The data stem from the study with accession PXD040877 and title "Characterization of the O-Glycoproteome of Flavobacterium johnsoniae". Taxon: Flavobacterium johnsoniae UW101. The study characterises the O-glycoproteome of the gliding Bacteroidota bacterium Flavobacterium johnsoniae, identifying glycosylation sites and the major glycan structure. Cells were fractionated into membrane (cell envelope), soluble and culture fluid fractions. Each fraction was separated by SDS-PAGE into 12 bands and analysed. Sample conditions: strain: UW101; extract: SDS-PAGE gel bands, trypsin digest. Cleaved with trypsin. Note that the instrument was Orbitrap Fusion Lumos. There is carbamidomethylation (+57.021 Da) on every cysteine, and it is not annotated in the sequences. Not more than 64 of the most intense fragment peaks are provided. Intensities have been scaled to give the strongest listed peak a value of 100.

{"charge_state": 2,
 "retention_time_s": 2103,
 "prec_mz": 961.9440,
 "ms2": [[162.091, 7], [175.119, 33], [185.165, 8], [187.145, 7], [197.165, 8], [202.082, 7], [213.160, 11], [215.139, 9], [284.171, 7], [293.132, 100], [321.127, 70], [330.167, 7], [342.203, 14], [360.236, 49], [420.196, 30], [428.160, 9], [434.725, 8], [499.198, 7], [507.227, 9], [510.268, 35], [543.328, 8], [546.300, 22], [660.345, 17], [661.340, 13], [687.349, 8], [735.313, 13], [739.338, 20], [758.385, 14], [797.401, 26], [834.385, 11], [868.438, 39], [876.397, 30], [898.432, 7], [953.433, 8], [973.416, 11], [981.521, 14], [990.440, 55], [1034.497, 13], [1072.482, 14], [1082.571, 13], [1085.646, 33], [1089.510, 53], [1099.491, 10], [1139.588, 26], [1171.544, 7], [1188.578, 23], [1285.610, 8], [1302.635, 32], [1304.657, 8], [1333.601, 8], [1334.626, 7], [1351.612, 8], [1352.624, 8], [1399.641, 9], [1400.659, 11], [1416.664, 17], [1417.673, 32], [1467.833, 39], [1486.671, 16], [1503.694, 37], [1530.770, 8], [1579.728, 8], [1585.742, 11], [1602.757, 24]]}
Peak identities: 293.132 a2, 321.127 b2, 990.440 y8, 1089.510 y9, 1503.694 y13, 510.268 y4, 175.119 y1, 420.196 b3, 876.397 y7, 1602.757 y14, 1188.578 y10, 739.338 y6, 1416.664 y12, 1486.671 y13-NH3, 1072.482 y9-NH3, 735.313 b6, 1585.742 y14-NH3, 973.416 y8-NH3, 834.385 b7, 507.227 b4, 1399.641 y12-NH3, 953.433 prec-NH3²⁺, 162.091 a1, 202.082 internal SN, 1171.544 y10-NH3
Assignment: (+26.02)-YMVSNNVVNHNDFTSR (prob. 0.85)
PTMs: an acetaldehyde adduct on the N-terminus | Calculated mass: 1921.8741 Da | Explained intensity: 53% | Backbone bonds with an ion: 10 of 15 | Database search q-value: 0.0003 | Order not fixed by the main ion series: Y1-M2, N11-D12, F13-S15